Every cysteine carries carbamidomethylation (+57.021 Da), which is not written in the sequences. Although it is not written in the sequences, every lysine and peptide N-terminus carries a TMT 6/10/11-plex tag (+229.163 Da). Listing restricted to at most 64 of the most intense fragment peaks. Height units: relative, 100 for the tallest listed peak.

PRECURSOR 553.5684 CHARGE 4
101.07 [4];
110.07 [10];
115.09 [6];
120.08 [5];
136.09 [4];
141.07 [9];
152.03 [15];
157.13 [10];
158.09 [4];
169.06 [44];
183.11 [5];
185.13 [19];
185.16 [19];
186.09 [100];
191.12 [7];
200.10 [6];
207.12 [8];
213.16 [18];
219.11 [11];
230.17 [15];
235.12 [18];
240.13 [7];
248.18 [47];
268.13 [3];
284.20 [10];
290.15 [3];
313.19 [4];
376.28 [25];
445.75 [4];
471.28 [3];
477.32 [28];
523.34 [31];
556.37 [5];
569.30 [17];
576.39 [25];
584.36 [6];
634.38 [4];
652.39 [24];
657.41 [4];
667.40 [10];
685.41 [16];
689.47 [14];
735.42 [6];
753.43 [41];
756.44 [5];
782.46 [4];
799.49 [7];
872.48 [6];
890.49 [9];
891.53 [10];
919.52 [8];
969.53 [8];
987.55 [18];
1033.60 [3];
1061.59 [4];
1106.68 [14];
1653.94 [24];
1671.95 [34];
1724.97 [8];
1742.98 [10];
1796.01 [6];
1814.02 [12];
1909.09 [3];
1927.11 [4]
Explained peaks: 376.28 [y1]; 523.34 [y2]; 652.39 [y3]; 753.43 [y4]; 890.49 [y5]; 445.75 [y5++]; 987.55 [y6]; 634.38 [y3-H2O]; 735.42 [y4-H2O]; 872.48 [y5-H2O]; 969.53 [y6-H2O]; 240.13 [internal AAP]; 284.20 [internal VLA]; 101.07 [immonium Q]; 110.07 [immonium H]; 120.08 [immonium F]; 230.17 [whole tag]
Candidates:
- GQVLAAPGSITPHTEFK [0.90]
Modified residues: only the fixed ones
Intensity explained: 26%
Source protein: Elongation factor Tu (tuf, P64028)
Residues: 290-306
Taxon: Staphylococcus aureus

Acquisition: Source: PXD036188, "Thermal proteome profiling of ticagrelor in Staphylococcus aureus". The sample is from Staphylococcus aureus. Recorded for this sample: tmt mix: ticagrelor doses and temperatures (2D thermal proteome profiling). Protease for the digest: trypsin. The mass spectrometer used for acquisition was Q Exactive.